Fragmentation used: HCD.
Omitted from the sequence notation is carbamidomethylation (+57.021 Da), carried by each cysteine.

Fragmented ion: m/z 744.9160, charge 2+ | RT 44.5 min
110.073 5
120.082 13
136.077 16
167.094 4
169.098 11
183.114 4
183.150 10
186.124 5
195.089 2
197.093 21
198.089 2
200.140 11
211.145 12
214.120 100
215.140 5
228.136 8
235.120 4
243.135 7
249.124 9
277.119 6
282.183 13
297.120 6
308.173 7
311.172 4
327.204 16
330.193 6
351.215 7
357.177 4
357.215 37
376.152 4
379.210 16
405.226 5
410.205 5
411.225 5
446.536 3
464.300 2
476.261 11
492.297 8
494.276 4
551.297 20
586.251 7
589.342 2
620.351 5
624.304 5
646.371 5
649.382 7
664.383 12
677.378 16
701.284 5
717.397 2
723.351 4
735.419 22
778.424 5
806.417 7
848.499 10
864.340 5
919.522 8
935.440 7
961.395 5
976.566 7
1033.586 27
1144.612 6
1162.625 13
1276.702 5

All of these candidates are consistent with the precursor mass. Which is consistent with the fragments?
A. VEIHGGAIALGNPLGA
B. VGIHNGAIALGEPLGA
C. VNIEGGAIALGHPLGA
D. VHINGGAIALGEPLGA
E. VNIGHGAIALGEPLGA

Candidate C.

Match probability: 0.99
Interpreted peaks: 214.120 [b2+], 357.215 [y4+], 1033.586 [y12+], 735.419 [y8+], 197.093 [b2-NH3+], 551.297 [y6+], 327.204 [b3+], 379.210 [int. ALGH], 1162.625 [y13+], 211.145 [int. PL], 664.383 [y7+], 200.140 [int. NI-CO], 183.150 [int. PL-CO], 848.499 [y9+], 228.136 [int. NI], 976.566 [y11+], 308.173 [int. LGH], 243.135 [int. IE], 1144.612 [y13-H2O+], 215.140 [int. IE-CO], 405.226 [int. LGHP], 624.304 [b7-NH3+], 110.073 [immonium H], 186.124 [a2+], 235.120 [int. HP], 494.276 [y5+], 167.094 [int. GH-CO], 357.177 [int. NIE], 195.089 [int. GH]